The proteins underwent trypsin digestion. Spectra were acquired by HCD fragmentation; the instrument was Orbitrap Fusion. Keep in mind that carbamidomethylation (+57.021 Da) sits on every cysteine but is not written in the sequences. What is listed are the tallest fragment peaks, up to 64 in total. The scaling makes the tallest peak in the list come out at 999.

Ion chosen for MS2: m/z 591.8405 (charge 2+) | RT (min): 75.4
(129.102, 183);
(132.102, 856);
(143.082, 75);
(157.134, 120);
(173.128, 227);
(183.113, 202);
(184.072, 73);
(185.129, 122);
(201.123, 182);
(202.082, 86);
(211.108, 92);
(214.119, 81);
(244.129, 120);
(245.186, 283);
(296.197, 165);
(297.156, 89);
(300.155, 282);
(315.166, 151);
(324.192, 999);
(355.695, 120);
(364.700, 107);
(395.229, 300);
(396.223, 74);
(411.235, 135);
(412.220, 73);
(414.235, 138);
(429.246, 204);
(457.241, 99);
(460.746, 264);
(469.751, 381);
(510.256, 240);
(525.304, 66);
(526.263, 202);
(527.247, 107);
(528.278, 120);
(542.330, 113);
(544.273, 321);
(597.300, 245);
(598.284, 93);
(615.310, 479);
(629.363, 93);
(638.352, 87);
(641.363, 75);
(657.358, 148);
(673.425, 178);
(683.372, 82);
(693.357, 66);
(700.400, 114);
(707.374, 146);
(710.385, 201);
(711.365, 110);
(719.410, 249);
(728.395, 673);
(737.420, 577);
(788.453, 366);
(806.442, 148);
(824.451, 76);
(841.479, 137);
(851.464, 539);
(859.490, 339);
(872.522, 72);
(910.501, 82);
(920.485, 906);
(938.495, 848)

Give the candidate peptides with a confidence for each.
[Gln->pyro-Glu]-QVLADKVNSLL - almost certain

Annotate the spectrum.
b3 = 324.192 | b9-H2O = 920.485 | y1 = 132.102 | b9 = 938.495 | b7 = 737.420 | b8 = 851.464 | b9++ = 469.751 | y7 = 788.453 | y8 = 859.490 | b4 = 395.229 | y2 = 245.186 | int. LAD = 300.155 | b9-H2O++ = 460.746 | b7-H2O = 719.410 | b5 = 510.256 | int. SL-CO = 173.128 | int. KVNS = 429.246 | a2 = 183.113 | int. SL = 201.123 | y6 = 673.425 | a3 = 296.197 | int. ADK = 315.166 | int. ADKV = 414.235 | y8-H2O = 841.479 | int. LA = 185.129 | int. LA-CO = 157.134 | int. DK = 244.129 | int. DKVN = 457.241 | b2 = 211.108 | b6 = 638.352 | int. NS = 202.082 | a9 = 910.501 | int. VN = 214.119 | int. NS-H2O = 184.072

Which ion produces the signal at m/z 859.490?
Peak at m/z 859.490, assigned y8: the last 8 residues (ADKVNSLL), charge 1+.

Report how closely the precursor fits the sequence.
The calculated m/z comes out at 591.8401, for an error of +0.7 ppm.

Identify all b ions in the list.
b2, b3, b4, b5, b6, b7, b8 and b9.

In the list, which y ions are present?
y1, y2, y6, y7 and y8.